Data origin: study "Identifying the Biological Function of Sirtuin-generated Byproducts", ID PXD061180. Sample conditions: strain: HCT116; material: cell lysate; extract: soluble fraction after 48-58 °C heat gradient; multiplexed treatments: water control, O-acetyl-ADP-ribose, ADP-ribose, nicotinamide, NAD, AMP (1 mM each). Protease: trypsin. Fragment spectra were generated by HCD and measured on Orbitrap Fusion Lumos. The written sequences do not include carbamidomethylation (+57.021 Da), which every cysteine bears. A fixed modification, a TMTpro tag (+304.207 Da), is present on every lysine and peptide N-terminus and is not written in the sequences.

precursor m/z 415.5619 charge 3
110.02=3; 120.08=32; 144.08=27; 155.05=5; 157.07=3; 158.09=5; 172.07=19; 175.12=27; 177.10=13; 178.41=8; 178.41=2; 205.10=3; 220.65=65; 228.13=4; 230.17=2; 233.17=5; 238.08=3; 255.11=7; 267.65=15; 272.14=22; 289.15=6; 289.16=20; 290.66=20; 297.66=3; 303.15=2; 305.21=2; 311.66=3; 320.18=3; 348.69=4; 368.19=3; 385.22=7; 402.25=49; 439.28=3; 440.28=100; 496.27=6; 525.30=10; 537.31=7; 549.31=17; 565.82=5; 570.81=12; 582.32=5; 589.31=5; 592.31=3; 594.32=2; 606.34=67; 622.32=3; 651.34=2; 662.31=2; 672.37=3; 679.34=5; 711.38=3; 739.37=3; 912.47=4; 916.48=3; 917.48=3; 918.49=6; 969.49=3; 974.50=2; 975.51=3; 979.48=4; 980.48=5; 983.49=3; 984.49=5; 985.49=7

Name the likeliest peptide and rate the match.
NGYGFINR
How sure: 99%

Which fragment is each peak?
120.08 F immonium, 158.09 y1-NH3, 175.12 y1, 272.14 y2-NH3, 289.16 y2, 305.21 whole tag, 385.22 y3-NH3, 402.25 y3, 549.31 y4, 589.31 y5-NH3, 606.34 y5, 622.32 b3-NH3, 679.34 b4-NH3

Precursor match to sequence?
Theory gives m/z 415.5617; the error is then +0.4 ppm.

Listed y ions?
y1, y2, y3, y4 and y5.

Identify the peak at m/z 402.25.
The identity of the m/z 402.25 peak is y3: the last 3 residues (INR), charge 1+.